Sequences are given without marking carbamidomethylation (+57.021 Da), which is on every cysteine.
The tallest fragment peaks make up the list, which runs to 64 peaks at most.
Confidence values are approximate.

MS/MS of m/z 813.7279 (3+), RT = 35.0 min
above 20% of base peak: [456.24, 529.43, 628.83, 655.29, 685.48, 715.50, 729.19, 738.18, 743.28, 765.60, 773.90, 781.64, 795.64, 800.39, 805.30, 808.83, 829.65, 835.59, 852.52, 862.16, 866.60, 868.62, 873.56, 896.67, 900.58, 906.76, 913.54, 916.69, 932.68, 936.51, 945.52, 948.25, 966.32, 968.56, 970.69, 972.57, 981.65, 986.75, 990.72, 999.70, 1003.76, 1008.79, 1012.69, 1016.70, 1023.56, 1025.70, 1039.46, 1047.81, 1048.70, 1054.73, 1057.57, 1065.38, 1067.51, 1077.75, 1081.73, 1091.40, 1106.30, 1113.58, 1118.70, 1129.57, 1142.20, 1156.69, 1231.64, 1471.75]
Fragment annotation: 529.43: y5, 715.50: y7, 852.52: y8, 981.65: y9, 1118.70: y10, 1231.64: y11, 738.18: y13^2+, 808.83: y15^2+, 866.60: y16^2+, 948.25: y17^2+, 1012.69: y18^2+, 1142.20: y21^2+, 835.59: y8-17, 729.19: y13-18^2+
Top hit: GVTSAEYDAAGWLHEHADGALLR
Confidence in the match: confident, 99%
Alternative assignments: none
Modifications: none
Precursor mass error: +0.2 ppm
Explained intensity: 29%
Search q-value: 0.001

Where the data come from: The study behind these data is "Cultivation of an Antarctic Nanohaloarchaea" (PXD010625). Conditions of this sample: run type: fraction series; organism: Candidatus Nanohaloarchaeum antarcticus with Halorubrum lacusprofundi (enrichment co-culture); material: cells (whole cell protein extract); extract: SDS-PAGE gel slice, in-gel trypsin digest; fraction: gel slice below 52 kDa. The protease used was trypsin. Measurements were performed with Orbitrap Fusion Lumos as the instrument. Expect fragment mass errors of up to 0.5 m/z.